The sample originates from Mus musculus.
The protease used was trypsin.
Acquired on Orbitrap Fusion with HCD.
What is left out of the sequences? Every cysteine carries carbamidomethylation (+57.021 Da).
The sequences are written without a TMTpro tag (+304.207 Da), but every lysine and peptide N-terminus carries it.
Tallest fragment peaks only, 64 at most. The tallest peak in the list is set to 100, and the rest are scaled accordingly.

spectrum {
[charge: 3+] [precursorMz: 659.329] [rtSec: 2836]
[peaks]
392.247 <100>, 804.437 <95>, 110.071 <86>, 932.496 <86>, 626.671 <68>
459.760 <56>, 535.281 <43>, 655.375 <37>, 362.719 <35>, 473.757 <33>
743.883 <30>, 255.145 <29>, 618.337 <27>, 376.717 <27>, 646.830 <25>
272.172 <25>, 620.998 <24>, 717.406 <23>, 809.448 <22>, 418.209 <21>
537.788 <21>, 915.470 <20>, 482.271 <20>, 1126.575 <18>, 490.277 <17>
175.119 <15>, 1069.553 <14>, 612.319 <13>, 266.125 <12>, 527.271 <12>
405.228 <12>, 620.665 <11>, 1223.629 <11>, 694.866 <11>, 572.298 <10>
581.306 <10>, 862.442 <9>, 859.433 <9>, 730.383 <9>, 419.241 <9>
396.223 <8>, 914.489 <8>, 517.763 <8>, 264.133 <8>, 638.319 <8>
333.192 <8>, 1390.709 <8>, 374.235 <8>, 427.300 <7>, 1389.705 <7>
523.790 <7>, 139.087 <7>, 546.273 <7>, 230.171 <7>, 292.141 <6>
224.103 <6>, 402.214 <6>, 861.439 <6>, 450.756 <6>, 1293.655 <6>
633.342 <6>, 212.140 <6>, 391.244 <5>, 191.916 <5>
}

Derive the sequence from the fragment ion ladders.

Neutral precursor mass: 1974.965 Da, from m/z 659.329 at charge 3+.

In the y series, reading runs from the C-terminus and begins at water plus a proton (19.018):
y1 175.119: +156.101 = R
y2 272.172: +97.053 = P
y3 419.241: +147.069 = F
y4 490.277: +71.036 = A
y5 618.337: +128.060 = Q
y6 717.406: +99.069 = V
y7 804.437: +87.031 = S
y8 932.496: +128.059 = Q
y9 1069.553: +137.057 = H
y10 1126.575: +57.022 = G
y11 1223.629: +97.054 = P
MH+ minus the last y ion: 752.34 = a gap that this step does not resolve

From these steps alone: [gap 752.34]PGHQSVQAFPR.

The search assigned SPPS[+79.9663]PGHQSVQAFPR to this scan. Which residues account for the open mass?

752.34 Da is [+304.2071]-SPPS[+79.9663], whose residues add up to 752.343.
Peptide mass: 1974.964 Da (calculated).

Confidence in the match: 99%
Fragment ions:
- y1, 175.119
- y2, 272.172
- y3, 419.241
- y4, 490.277
- y5, 618.337
- y6, 717.406
- y7, 804.437
- y8, 932.496
- y9, 1069.553
- y9^2, 535.281
- y10, 1126.575
- y11, 1223.629
- y11^2, 612.319
- b1, 392.247
- y2-NH3, 255.145
- y3-NH3, 402.214
- y8-H2O, 914.489
- y8-NH3, 915.470
- y12-H3PO4^2, 646.830
- y13-H3PO4, 1389.705
- y14-H3PO4^2, 743.883
- b4-H3PO4, 655.375
- b6-H3PO4, 809.448
- b7-H3PO4^2, 473.757
- b8-H3PO4^2, 537.788
- b9-H3PO4^2, 581.306
- b11-H3PO4^2, 694.866
- b12-H3PO4^2, 730.383
- prec-H3PO4^3, 626.671
- internal HQ, 266.125
- internal PGH, 292.141
- imm(H), 110.071
- y13-H3PO4+i, 1390.709